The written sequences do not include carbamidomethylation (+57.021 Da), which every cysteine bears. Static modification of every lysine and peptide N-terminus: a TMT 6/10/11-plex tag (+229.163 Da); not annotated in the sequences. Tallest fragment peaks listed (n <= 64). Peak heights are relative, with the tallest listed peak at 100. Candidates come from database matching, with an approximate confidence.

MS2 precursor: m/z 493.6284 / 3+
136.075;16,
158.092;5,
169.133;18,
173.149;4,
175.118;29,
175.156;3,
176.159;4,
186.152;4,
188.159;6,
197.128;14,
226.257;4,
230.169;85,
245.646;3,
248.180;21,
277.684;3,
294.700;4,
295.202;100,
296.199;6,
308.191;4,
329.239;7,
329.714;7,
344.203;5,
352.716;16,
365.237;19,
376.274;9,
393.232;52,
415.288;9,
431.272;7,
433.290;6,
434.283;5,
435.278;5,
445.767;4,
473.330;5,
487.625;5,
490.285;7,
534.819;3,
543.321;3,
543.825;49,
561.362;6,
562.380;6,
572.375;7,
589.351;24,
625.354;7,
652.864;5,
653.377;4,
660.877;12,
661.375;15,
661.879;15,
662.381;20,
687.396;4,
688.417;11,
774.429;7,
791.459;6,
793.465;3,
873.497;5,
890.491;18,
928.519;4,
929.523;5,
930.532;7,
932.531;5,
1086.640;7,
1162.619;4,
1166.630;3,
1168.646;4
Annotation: immonium Y (136.08), y1-NH3 (158.09), internal PV-CO (169.13), y1 (175.12), internal PV (197.13), intact tag (230.17), y3²⁺ (295.20), y4-NH3²⁺ (344.20), y4²⁺ (352.72), a1 (365.24), b1 (393.23), internal GK (415.29), y6²⁺ (445.77), precursor-H2O³⁺ (487.63), b2 (490.29), y8-H2O²⁺ (534.82), y8²⁺ (543.83), a3 (561.36), y3-NH3 (572.38), b3 (589.35), y4-NH3 (687.40), b4 (688.42), y5-NH3 (774.43), y5 (791.46), y6-NH3 (873.50), b6 (890.49), y8 (1086.64)
Likeliest peptide: YPVVSDGKR
Estimated confidence: 0.99
Alternative assignments: none close
Modifications: only the fixed ones
Elemental formula: C61[13C]8H113N15[15N]2O18
Calculated mass: 1477.8659 Da
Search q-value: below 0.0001
From protein: Procollagen-lysine,2-oxoglutarate 5-dioxygenase 1 (PLOD1, Q02809)
Location: 142-150
Residues whose order the peaks leave open: G7-K8

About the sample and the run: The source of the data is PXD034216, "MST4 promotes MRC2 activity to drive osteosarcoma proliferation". The sample comes from Homo sapiens. The sample: strain: SaOS-2; material: osteosarcoma cells; tmt mix: MST4 overexpression and empty vector control, three replicates each. Protein cleavage by trypsin. Recorded with HCD fragmentation (instrument: Orbitrap Fusion).